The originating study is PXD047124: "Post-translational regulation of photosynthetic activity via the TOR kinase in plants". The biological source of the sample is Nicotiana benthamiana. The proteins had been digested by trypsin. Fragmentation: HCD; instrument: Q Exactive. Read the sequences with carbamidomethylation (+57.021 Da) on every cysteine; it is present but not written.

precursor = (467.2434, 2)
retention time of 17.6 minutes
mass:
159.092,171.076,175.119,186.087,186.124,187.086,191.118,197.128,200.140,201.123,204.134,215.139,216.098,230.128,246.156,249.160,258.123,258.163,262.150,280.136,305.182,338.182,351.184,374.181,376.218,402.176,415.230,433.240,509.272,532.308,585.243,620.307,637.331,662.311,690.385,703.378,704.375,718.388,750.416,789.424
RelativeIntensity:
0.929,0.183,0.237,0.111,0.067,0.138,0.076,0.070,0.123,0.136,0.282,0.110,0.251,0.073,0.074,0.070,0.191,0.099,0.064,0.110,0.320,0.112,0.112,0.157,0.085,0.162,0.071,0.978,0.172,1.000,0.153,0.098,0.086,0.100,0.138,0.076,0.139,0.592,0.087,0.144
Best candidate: SGAWVGATGK
ID confidence: secure
Competing matches: none close
Chemical formula: C41H64N12O13 | Cleavages seen: 7 of 9 | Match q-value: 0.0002 | Neutral mass: 932.472 Da
Assigned peaks: 204.13 -> y(2) | 305.18 -> y(3) | 376.22 -> y(4) | 433.24 -> y(5) | 532.31 -> y(6) | 718.39 -> y(7) | 789.42 -> y(8) | 216.10 -> b(3) | 402.18 -> b(4) | 186.12 -> y(2)-H2O | 415.23 -> y(5)-H2O | 351.18 -> y(7)-NH3^2+ | 374.18 -> a(4) | 230.13 -> int(AW-CO) | 258.12 -> int(AW) | 159.09 -> imm. W